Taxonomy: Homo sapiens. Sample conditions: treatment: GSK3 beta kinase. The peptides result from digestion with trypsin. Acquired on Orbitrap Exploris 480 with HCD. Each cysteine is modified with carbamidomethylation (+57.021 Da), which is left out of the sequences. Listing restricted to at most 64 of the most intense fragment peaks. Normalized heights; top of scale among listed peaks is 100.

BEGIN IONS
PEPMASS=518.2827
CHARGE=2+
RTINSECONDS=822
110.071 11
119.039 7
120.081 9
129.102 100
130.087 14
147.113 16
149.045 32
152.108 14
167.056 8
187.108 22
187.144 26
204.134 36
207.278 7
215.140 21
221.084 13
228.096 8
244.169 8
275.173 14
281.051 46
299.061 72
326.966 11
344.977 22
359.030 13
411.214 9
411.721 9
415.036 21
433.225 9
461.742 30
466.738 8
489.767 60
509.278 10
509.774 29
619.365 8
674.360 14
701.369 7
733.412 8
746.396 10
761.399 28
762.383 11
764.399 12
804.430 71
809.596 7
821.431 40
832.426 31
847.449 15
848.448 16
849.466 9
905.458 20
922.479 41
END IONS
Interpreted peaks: -
Ranked matches: unknown
Measured neutral mass: 1034.551 Da